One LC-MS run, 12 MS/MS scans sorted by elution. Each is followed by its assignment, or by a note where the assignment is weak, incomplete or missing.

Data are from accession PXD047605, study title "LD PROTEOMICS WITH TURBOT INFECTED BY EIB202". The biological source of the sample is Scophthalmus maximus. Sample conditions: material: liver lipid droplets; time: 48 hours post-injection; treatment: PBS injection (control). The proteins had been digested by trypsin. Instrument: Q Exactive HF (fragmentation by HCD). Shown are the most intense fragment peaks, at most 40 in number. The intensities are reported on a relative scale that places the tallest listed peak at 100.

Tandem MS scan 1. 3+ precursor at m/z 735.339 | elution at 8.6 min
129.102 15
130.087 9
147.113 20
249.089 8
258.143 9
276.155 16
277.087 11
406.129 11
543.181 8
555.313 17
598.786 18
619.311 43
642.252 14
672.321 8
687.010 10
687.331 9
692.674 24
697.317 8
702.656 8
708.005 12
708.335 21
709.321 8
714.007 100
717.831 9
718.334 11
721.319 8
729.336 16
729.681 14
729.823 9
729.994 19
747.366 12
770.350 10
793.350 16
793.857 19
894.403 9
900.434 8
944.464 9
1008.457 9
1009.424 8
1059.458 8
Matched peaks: y1-H2O+ (129.10), y1-NH3+ (130.09), y1+ (147.11), a2+ (249.09), y2-H2O+ (258.14), y2+ (276.16), b2+ (277.09), b3+ (406.13), b4+ (543.18), b10++ (598.79), b5+ (642.25), y12-NH3++ (709.32), parent-CH4SO+++ (714.01), y12++ (717.83), y12++ isotope (718.33), b12++ (721.32), parent-H2O+++ (729.34), b6+ (770.35), y7+ (894.40), y8+ (1008.46)
Best match: M(+15.99)EEHVKPLTDNMQPM(+31.99)VEK (uncertain); else M(+15.99)EEHVKPLTDNM(+31.99)QPMVEK (outside chance)
The peaks do not settle the modification site.

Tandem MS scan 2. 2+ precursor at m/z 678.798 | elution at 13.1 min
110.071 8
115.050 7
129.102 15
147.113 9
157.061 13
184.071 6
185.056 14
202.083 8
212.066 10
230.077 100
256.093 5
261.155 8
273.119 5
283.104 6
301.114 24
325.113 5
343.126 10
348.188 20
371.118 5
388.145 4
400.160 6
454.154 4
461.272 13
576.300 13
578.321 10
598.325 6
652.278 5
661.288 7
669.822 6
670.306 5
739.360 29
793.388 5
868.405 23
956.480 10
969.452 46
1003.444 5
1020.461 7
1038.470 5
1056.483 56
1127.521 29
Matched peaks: y1-H2O+ (129.10), y1+ (147.11), a2+ (202.08), b2-H2O+ (212.07), b2+ (230.08), y2+ (261.16), a3+ (273.12), b3-H2O+ (283.10), b3+ (301.11), y3+ (348.19), b4-NH3+ (371.12), b4+ (388.15), y4+ (461.27), y5+ (576.30), y6+ (739.36), y7+ (868.41), y8+ (969.45), y9-H2O+ (1038.47), y9+ (1056.48), y10+ (1127.52)
Best match: NN(+0.98)ASTEYDLSNK (favoured); else N(+0.98)NASTEYDLSNK (outside chance)
The peaks do not settle the modification site.

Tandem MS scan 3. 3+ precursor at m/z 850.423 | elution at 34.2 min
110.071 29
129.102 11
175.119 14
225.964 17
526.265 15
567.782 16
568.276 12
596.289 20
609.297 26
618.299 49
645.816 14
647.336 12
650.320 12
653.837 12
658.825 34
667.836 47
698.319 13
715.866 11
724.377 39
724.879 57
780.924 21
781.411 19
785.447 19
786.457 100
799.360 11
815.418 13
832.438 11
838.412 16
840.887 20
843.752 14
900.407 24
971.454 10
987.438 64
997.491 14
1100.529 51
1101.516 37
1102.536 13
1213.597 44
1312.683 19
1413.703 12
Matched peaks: immonium H (110.07), y1+ (175.12), y4+ (526.27), b10++ (567.78), b11-H2O++ (609.30), b11++ (618.30), b12-H2O++ (658.83), b12++ (667.84), y6+ (698.32), b13-NH3++ (715.87), b13++ (724.38), b13++ isotope (724.88), b14++ (780.92), y7+ (799.36), b15-H2O++ (815.42), parent-H2O+++ (843.75), y8+ (900.41), y9+ (987.44), b9+ (997.49), y10+ (1100.53), y11+ (1213.60), y12+ (1312.68), y13+ (1413.70)
Best match: GLSNHFQVNHTVLLSTTGDSTYR with an M+2 precursor (secure)

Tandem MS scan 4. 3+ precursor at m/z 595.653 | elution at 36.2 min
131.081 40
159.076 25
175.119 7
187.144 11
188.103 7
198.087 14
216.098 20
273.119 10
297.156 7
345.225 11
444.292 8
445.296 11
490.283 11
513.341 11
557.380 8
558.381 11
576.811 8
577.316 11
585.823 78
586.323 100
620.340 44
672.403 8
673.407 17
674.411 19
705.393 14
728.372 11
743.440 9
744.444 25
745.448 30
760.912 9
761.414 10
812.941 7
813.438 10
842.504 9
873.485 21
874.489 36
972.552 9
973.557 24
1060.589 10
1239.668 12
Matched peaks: a2+ (131.08), b2+ (159.08), int(SQG) (273.12), y9++ (490.28), y5+ (513.34), y11++ (620.34), y13++ (705.39), y14-NH3++ (760.91), y14-NH3++ isotope (761.41), y15++ (812.94), y15++ isotope (813.44), y8+ (842.50), y11+ (1239.67)
Best match: SASQGIPYHSEIPVGLK with an M+2 precursor (probable)

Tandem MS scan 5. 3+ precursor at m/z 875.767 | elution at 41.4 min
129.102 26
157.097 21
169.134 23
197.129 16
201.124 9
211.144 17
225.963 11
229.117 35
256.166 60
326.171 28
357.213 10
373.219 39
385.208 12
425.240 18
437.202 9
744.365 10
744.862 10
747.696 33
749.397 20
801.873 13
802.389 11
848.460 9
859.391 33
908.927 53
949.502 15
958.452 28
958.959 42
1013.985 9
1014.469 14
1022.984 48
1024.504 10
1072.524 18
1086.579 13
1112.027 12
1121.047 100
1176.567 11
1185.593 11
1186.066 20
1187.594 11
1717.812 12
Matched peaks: a2+ (129.10), b2+ (157.10), int(PV-CO) (169.13), int(PV) (197.13), int(TV) (201.12), int(VE) (229.12), b3+ (256.17), int(VEP) (326.17), a4+ (357.21), y3+ (373.22), b4+ (385.21), int(VVEP) (425.24), y13++ (744.37), y13++ isotope (744.86), y6+ (749.40), y14++ (801.87), y7+ (848.46), y15++ (859.39), y16++ (908.93), y8+ (949.50), y17++ (958.45), y17++ isotope (958.96), y18-H2O++ (1013.99), y18-NH3++ (1014.47), y18++ (1022.98), y19++ (1072.52), y9+ (1086.58), y20-H2O++ (1112.03), y20++ (1121.05), y21-H2O++ (1176.57), y10+ (1187.59), y15+ (1717.81)
Best match: GVVEPVEVVDN(+0.98)GDQTHTVNYVPTR (secure)

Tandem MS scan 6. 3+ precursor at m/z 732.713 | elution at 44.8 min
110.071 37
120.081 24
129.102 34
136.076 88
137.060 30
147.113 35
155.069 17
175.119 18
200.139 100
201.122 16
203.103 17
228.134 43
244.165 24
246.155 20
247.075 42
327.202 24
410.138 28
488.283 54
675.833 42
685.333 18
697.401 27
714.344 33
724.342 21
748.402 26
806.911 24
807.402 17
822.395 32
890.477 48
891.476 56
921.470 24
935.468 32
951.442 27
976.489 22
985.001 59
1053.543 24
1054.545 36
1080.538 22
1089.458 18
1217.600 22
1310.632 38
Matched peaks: immonium H (110.07), immonium F (120.08), y1-H2O+ (129.10), immonium Y (136.08), y1+ (147.11), a2+ (200.14), b2+ (228.13), b3+ (327.20), y5+ (685.33), y13++ (806.91), y6+ (822.40), y7+ (921.47), y15++ (935.47), y16-NH3++ (976.49), y16++ (985.00), y10-NH3+ (1217.60)
Best match: NLVEQHIQDVVVHYNFNK (probable)

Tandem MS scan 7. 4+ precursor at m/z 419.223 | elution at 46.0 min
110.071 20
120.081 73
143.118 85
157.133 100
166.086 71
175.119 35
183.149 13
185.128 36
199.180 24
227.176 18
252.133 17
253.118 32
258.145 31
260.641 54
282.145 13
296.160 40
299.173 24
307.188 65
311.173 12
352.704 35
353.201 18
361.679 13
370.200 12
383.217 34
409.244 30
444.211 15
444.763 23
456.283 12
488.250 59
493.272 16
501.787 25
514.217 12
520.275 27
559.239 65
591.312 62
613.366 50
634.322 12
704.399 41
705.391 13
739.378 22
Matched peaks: immonium H (110.07), a1+ (143.12), int(AL-CO) (157.13), y1+ (175.12), int(AL) (185.13), int(LI-CO) (199.18), int(LI) (227.18), b2+ (258.15), y4++ (260.64), y5++ (296.16), int(LNA) (299.17), b3-H2O+ (311.17), y6++ (352.70), y3+ (383.22), y7++ (409.24), b4+ (444.21), y8++ (444.76), y9-NH3++ (493.27), y9++ (501.79), y4+ (520.28), b5+ (559.24), y5+ (591.31), y6+ (704.40)
Best match: (+57.02)-LSADDLNALIAHAHR (favoured)

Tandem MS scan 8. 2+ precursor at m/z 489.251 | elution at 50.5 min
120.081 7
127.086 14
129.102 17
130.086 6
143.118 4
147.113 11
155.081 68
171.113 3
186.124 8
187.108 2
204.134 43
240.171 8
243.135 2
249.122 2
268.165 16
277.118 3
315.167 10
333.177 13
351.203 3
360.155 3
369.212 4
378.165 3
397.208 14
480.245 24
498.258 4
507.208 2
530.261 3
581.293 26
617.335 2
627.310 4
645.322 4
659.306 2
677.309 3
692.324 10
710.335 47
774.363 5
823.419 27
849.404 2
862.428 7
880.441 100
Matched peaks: immonium F (120.08), a2+ (127.09), y1-H2O+ (129.10), y1-NH3+ (130.09), int(GI-CO) (143.12), y1+ (147.11), b2+ (155.08), int(GI) (171.11), y2-H2O+ (186.12), y2-NH3+ (187.11), y2+ (204.13), a3+ (240.17), int(IE) (243.14), int(TF) (249.12), b3+ (268.17), int(FE) (277.12), y3-H2O+ (315.17), y3+ (333.18), int(ETF-H2O) (360.16), a4+ (369.21), int(ETF) (378.17), b4+ (397.21), y4+ (480.25), b5+ (498.26), int(ETFE) (507.21), y5+ (581.29), b6-H2O+ (627.31), b6+ (645.32), y6-H2O+ (692.32), y6+ (710.34), b7+ (774.36), y7+ (823.42), y8-H2O+ (862.43), y8+ (880.44)
Best match: PGIETFEGK (secure)

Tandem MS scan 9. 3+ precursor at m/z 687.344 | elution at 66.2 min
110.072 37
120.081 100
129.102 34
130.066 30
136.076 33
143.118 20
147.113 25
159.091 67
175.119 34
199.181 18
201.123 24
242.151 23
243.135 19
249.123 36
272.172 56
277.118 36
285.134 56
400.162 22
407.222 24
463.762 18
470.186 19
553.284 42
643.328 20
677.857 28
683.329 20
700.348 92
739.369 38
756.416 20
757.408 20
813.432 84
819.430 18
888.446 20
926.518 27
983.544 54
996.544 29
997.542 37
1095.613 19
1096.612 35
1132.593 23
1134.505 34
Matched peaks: immonium H (110.07), immonium F (120.08), immonium W (159.09), y1+ (175.12), y2+ (272.17), b2+ (285.13), b3+ (400.16), y6++ (407.22), y7++ (463.76), y4+ (553.28), y5-NH3+ (683.33), y5+ (700.35), y13++ (757.41), y6+ (813.43), y15++ (888.45), y7+ (926.52), y8+ (983.54), b10+ (1134.51)
Best match: FHDFLGSSWGILFSH(+57.02)PR (favoured)

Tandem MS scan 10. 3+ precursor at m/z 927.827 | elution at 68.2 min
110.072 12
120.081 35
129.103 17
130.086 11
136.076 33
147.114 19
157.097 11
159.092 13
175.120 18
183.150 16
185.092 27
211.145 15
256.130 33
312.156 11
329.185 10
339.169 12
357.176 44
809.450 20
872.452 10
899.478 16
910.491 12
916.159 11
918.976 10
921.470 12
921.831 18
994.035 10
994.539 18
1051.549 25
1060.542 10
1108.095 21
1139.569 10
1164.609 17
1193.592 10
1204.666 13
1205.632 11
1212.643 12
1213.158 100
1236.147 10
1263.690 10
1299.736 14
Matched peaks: immonium F (120.08), y1-H2O+ (129.10), y1-NH3+ (130.09), y1+ (147.11), a2+ (157.10), int(PI-CO) (183.15), b2+ (185.09), int(PI) (211.15), b3+ (256.13), a4+ (329.19), b4-H2O+ (339.17), b4+ (357.18), parent-H2O+++ (921.83), y18++ (994.04), y18++ isotope (994.54), y19++ (1051.55), y9-H2O+ (1060.54), y20++ (1108.10), y21++ (1164.61), y22-NH3++ (1204.67), y22++ (1213.16), y23++ (1263.69)
Best match: SPATPILN(+0.98)SSAVRPPTLNEAFVEELK (favoured); else SPATPILNSSAVRPPTLN(+0.98)EAFVEELK (outside chance)
The peaks do not settle the modification site.

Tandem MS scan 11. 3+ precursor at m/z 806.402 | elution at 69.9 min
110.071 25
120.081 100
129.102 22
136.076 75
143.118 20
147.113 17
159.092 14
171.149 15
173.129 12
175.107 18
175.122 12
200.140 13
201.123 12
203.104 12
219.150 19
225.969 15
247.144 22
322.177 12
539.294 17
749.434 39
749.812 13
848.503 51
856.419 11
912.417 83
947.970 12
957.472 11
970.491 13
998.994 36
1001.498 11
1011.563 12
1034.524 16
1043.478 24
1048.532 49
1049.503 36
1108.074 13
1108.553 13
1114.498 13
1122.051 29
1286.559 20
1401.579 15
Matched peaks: immonium H (110.07), immonium F (120.08), immonium Y (136.08), immonium W (159.09), y2+ (175.11), int(VF-CO) (219.15), int(VF) (247.14), y3+ (322.18), b5+ (539.29), b7+ (749.43), b8+ (848.50), b16++ (970.49), b17++ (998.99), b9+ (1011.56), b18++ (1048.53), b19++ (1122.05)
Best match: RPEGVPLVYESFNWQHGVFVG (probable)

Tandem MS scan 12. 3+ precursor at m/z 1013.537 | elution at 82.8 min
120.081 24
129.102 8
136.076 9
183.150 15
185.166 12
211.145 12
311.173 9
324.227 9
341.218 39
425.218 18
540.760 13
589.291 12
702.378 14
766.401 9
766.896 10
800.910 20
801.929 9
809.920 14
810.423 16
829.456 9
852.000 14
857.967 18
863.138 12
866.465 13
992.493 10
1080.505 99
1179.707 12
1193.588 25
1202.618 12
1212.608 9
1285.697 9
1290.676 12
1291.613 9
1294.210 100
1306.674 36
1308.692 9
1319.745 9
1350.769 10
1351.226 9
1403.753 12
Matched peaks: y1-H2O+ (129.10), immonium Y (136.08), int(PI-CO) (183.15), int(PI) (211.15), b4+ (425.22), b10++ (540.76), b11++ (589.29), b13++ (702.38), b14++ (766.40), b14++ isotope (766.90), b15-H2O++ (800.91), b15++ (809.92), b15++ isotope (810.42), b16-NH3++ (857.97), b16++ (866.47), b10+ (1080.51), y10+ (1193.59), b12+ (1290.68), y11+ (1306.67), b13+ (1403.75)
Best match: SHVTPPTMTQPILQSIILPLMDQDYAK with an M+1 precursor (probable)